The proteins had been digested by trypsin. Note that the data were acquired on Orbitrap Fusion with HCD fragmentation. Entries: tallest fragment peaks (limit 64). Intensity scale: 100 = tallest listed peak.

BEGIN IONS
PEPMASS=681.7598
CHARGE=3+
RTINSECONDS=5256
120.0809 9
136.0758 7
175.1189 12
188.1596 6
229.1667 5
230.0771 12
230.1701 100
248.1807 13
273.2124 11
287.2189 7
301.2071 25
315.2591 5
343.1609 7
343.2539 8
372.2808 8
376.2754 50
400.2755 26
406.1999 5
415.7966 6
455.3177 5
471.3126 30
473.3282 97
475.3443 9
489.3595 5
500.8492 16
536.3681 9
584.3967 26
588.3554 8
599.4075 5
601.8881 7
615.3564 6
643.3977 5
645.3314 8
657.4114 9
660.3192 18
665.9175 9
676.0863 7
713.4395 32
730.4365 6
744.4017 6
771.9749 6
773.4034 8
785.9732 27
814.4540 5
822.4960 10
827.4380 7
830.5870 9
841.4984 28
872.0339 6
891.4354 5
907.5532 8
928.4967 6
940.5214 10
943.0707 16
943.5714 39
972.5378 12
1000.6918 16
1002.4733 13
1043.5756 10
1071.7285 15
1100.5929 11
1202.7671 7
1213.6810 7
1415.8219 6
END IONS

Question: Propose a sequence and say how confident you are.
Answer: [TMT6plex]-AVALEQMAGLK[TMT6plex]PK[TMT6plex]
Reliability: near certain, 99%

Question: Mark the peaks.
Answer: 230.1701 is tag ion | 273.2124 is a1 | 301.2071 is b1 | 372.2808 is a2 | 376.2754 is y1 | 400.2755 is b2 | 415.7966 is y3^2+ | 455.3177 is y2-H2O | 471.3126 is b3 | 473.3282 is y2 | 500.8492 is y5^2+ | 536.3681 is y6^2+ | 584.3967 is b4 | 599.4075 is int. AGLK[TMT6plex] | 601.8881 is y7^2+ | 665.9175 is y8^2+ | 676.0863 is prec-NH3^3+ | 713.4395 is b5 | 730.4365 is y9^2+ | 785.9732 is b11^2+ | 822.4960 is y11^2+ | 830.5870 is y3 | 841.4984 is b6 | 872.0339 is y12^2+ | 972.5378 is b7 | 1000.6918 is y5 | 1043.5756 is b8 | 1071.7285 is y6 | 1100.5929 is b9 | 1202.7671 is y7 | 1213.6810 is b10